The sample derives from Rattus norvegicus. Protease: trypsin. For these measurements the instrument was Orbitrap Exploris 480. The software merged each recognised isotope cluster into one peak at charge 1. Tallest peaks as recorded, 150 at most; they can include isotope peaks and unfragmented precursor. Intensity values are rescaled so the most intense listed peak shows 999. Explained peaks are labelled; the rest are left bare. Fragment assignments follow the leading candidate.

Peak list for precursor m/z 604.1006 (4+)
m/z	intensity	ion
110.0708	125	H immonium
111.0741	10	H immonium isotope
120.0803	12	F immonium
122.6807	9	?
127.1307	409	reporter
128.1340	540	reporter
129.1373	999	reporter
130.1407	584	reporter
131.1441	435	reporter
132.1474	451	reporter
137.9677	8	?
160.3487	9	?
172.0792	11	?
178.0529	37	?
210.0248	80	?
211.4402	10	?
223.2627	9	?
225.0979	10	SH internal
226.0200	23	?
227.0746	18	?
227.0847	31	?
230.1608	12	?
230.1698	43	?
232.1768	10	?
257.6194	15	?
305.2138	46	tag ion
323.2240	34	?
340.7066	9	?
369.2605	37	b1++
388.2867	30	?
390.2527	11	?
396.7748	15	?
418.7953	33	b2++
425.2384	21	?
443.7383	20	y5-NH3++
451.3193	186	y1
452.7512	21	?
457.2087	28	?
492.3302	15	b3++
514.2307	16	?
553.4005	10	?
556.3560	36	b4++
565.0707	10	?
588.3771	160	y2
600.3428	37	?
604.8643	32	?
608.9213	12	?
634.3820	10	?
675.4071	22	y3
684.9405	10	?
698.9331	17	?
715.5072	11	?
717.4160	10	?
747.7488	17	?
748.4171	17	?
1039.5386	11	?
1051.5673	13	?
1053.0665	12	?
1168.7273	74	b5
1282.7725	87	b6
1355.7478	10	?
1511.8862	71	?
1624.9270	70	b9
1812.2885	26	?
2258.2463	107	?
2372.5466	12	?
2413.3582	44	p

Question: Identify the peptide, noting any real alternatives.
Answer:
  [+304.2071]-K[+304.2071]VFQGNLDNNSHK[+304.2071] - confident

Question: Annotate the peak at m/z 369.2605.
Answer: The peak at m/z 369.2605 is the ion b1++, which here means the first residue (K), charge 2+.

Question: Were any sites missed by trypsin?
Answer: 1 altogether: after K1.

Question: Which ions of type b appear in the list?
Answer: b1, b2, b3, b4, b5, b6 and b9.

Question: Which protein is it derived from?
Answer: Lactadherin (Mfge8, P70490), residues 382 to 394.